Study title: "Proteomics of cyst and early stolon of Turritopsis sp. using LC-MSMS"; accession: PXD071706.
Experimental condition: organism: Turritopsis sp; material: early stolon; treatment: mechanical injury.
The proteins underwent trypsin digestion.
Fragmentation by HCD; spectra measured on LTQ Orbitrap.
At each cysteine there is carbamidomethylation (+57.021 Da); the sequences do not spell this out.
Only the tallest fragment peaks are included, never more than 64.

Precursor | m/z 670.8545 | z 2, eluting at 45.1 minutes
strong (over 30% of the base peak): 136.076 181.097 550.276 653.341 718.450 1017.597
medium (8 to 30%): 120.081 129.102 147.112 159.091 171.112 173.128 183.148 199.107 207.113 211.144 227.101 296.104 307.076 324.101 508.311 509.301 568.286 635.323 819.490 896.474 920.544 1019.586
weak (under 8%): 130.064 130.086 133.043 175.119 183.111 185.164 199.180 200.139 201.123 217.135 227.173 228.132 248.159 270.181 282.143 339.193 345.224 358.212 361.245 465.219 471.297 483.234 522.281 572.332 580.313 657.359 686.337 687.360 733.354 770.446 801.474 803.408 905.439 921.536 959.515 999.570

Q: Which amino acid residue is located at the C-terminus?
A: That is lysine (K).

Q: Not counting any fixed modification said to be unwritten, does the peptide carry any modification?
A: No, none to report.

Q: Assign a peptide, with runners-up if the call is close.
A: YCPTTPLFLTK
Estimated confidence: firm, 99%
Competing matches: none close

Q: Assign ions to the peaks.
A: 147.112 y1, 248.159 y2, 361.245 y3, 508.311 y4, 718.450 y6, 819.490 y7, 920.544 y8, 1017.597 y9, 509.301 y9++, 324.101 b2, 129.102 y1-H2O, 130.086 y1-NH3, 801.474 y7-H2O, 580.313 y10-H2O++, 296.104 a2, 358.212 int(PLF), 471.297 int(PLFL), 657.359 int(PTTPLF), 120.081 imm(F), 133.043 imm(C(cam)), 136.076 imm(Y)